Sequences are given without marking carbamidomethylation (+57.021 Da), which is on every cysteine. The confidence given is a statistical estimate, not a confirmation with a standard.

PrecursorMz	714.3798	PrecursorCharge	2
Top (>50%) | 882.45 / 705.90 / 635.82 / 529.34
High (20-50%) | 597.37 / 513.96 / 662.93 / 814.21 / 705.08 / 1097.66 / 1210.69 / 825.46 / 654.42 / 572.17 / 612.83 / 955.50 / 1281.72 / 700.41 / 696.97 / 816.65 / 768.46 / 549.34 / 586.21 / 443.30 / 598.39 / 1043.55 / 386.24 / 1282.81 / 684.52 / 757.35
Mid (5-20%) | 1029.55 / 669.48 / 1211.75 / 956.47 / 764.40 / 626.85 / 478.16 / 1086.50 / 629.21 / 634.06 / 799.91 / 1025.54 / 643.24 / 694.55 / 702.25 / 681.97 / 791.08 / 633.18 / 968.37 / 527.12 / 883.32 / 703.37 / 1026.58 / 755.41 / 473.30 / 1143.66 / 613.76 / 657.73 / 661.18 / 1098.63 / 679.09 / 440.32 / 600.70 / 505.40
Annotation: 473.30 (y5), 679.09 (y13²⁺), 684.52 (b6), 755.41 (b7 +A), 955.50 (b9 +AE), 513.96 (b10²⁺ +A), 1097.66 (b11 +A), 1210.69 (b12 +L), 1281.72 (b13 +A), 705.08 (p-H2O²⁺), 956.47 (b9 iso1), 1098.63 (b11 iso1), 1211.75 (b12 iso1), 1282.81 (b13 iso1)
Hits:
1) AREQAQAAEAALAK (0.98)
Modified residues: none | Chemical formula: C59H102N20O21 | Error: -5.5 ppm | Explained intensity: 22% | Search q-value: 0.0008 | Species: Chlamydomonas reinhardtii | Neutral mass: 1426.745 Da | Residues whose order the peaks leave open: R2-Q6, A8-E9

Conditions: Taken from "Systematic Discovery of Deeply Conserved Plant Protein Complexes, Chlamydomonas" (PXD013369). Sample origin: Chlamydomonas reinhardtii. Sample conditions: run type: fraction series; strain: UTEX 2337 (cell wall-less); material: whole cells; extract: nuclear extract (CelLytic PN kit); method: size exclusion fractionation (BioSep-SEC-s4000), Orbitrap Fusion; fraction: 34. Protein cleavage by trypsin. Fragment masses are of low resolution, good to about 0.5 m/z.